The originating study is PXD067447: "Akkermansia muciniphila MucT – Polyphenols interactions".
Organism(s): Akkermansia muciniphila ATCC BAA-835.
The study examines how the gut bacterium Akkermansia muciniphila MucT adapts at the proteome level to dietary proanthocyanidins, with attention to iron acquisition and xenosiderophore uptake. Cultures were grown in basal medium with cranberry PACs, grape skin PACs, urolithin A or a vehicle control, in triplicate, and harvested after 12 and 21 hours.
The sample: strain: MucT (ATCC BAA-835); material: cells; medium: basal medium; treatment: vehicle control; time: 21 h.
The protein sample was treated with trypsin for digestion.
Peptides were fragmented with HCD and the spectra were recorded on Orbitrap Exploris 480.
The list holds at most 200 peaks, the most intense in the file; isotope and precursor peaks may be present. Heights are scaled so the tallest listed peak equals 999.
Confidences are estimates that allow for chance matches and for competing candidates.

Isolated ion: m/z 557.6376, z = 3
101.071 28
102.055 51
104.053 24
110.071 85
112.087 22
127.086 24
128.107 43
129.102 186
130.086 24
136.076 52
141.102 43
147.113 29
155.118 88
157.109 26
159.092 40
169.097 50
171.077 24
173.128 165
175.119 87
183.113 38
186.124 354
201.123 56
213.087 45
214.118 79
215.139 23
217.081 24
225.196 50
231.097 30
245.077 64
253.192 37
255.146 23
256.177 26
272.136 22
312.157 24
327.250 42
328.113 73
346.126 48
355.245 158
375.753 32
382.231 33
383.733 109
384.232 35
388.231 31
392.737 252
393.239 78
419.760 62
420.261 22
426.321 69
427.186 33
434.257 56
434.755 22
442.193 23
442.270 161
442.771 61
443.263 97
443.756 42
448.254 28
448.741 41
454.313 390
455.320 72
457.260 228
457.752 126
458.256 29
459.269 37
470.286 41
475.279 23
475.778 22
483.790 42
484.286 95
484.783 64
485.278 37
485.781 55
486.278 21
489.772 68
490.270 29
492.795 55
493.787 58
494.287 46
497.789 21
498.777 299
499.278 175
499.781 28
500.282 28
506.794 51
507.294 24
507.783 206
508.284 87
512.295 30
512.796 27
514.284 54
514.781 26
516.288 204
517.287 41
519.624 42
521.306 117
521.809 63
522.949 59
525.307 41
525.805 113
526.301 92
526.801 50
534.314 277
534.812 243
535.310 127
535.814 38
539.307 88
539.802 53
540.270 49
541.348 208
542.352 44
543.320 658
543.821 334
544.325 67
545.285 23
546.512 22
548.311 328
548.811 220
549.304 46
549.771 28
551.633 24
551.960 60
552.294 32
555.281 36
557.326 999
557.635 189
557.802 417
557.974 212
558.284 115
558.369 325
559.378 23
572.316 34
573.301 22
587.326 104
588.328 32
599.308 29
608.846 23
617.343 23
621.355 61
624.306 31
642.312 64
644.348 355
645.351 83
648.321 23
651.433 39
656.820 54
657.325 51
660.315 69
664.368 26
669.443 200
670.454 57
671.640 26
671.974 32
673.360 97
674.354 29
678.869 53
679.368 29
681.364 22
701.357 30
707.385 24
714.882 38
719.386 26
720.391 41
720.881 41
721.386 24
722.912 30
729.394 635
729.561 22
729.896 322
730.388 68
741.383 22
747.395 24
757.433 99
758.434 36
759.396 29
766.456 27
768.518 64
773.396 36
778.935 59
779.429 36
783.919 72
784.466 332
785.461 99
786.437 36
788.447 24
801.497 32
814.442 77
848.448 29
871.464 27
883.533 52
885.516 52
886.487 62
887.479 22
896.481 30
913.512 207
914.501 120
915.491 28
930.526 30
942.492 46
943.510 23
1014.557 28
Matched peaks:
- 175.119: y1
- 388.231: y3
- 459.269: y4
- 516.288: y5
- 587.326: y6
- 644.348: y7
- 757.433: y8
- 886.487: y9
- 1014.557: y10
- 507.783: y10²⁺
- 621.355: y12²⁺
- 678.869: y13²⁺
- 729.394: y14²⁺
- 778.935: y15²⁺
- 519.624: y15³⁺
- 214.118: b2
- 514.284: b9²⁺
- 157.109: y1-H2O
- 272.136: y2-NH3
- 498.777: y10-H2O²⁺
- 720.391: y14-H2O²⁺
- 720.881: y14-NH3²⁺
- 186.124: a2
- 551.633: precursor-H2O³⁺
- 551.960: precursor-NH3³⁺
- 557.635: precursor³⁺
- 102.055: immonium E
- 112.087: immonium R-NH3
- 499.278: y10-H2O²⁺ 13C
- 499.781: y10-H2O²⁺ 13C2
- 500.282: y10-H2O²⁺ 13C3
- 508.284: y10²⁺ 13C
- 514.781: b9²⁺ 13C
- 517.287: y5 13C
- 552.294: precursor-NH3³⁺ 13C
- 557.974: precursor³⁺ 13C
- 588.328: y6 13C
- 645.351: y7 13C
- 679.368: y13²⁺ 13C
- 721.386: y14-NH3²⁺ 13C
- 729.896: y14²⁺ 13C
- 758.434: y8 13C
Proposed sequence: NVTDRAKELGAGAVNR
Match confidence: 99%
Not ruled out: -
Modified residues: none | Formula: C68H119N25O24 | Theoretical neutral mass: 1669.8860 Da | Mass error: +3.0 ppm | Matched intensity: 26% | Protein match: Uncharacterized protein (Amuc_2023, B2UP62) | Residues: 105-120 | Taxon: Akkermansia muciniphila | Measured neutral mass: 1669.891 Da